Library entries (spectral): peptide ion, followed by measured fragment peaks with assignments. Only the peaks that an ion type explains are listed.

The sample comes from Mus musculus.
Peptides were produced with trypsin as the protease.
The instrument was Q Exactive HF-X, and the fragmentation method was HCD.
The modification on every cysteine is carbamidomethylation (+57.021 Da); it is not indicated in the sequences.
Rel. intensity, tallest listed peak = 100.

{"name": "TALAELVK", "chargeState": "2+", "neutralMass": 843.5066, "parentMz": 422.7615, "mz_values": [129.103, 130.087, 145.098, 147.113, 155.082, 173.093, 246.181, 256.164, 314.172, 427.258, 488.305, 559.346, 672.429, 743.462], "intensity_values": [51, 18, 100, 40, 12, 54, 11, 10, 23, 15, 8, 36, 65, 13], "ion": ["y1-H2O", "y1-NH3", "a2", "y1", "b2-H2O", "b2", "y2", "internal ALA", "internal LAE", "internal LAEL", "y4", "y5", "y6", "y7"]}
Probability correct: 99%

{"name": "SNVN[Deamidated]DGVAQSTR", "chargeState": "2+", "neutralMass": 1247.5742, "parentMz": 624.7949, "mz_values": [112.087, 174.087, 175.119, 185.057, 186.123, 202.082, 214.119, 215.103, 273.155, 276.168, 284.125, 288.082, 301.153, 330.131, 363.199, 387.153, 399.151, 416.178, 491.258, 514.177, 545.265, 562.295, 570.219, 571.198, 661.369, 718.386, 833.412, 930.437, 931.414, 948.439, 1047.509], "intensity_values": [2, 6, 12, 9, 3, 100, 2, 3, 4, 3, 4, 2, 9, 3, 14, 3, 5, 4, 12, 3, 2, 51, 2, 3, 7, 33, 32, 3, 3, 62, 21], "ion": ["R-NH3 immonium", "a2", "y1", "b2-NH3", "internal NV-CO", "b2", "internal NV", "internal VN[Deamidated]", "a3", "y2", "b3-NH3", "internal N[Deamidated]DG", "b3", "internal VN[Deamidated]D", "y3", "internal VN[Deamidated]DG", "b4-NH3", "b4", "y4", "b5-NH3", "y5-NH3", "y5", "b6-H2O", "b6-NH3", "y6", "y7", "y8", "y9-H2O", "y9-NH3", "y9", "y10"]}
Probability correct: 99%

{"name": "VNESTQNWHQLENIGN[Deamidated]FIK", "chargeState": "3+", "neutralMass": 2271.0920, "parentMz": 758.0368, "mz_values": [120.081, 129.103, 130.087, 147.113, 186.124, 197.092, 214.119, 216.098, 226.082, 242.150, 244.093, 260.197, 326.134, 343.161, 371.193, 407.266, 522.294, 579.315, 657.348, 692.401, 750.389, 806.441, 862.433, 862.926, 871.433, 921.961, 935.482, 956.966, 965.478, 1020.996, 1021.494, 1029.998, 1048.570, 1078.504, 1087.021, 1159.598, 1176.628, 1313.693], "intensity_values": [16, 18, 12, 27, 19, 40, 100, 15, 13, 78, 34, 24, 15, 23, 16, 56, 20, 47, 19, 13, 13, 30, 10, 19, 10, 37, 22, 14, 60, 20, 28, 44, 22, 12, 34, 10, 13, 17], "ion": ["F immonium", "y1-H2O", "y1-NH3", "y1", "a2", "b2-NH3", "b2", "internal NE-CO", "internal NE-H2O", "internal QL", "internal NE", "y2", "b3-NH3", "b3", "internal QLE", "y3", "y4", "y5", "y11^2+", "y6", "y12^2+", "y7", "y14-H2O^2+", "y14-NH3^2+", "y14^2+", "y15^2+", "y8", "y16-NH3^2+", "y16^2+", "y17-H2O^2+", "y17-NH3^2+", "y17^2+", "y9", "y18-NH3^2+", "y18^2+", "y10-NH3", "y10", "y11"]}
Probability correct: 99%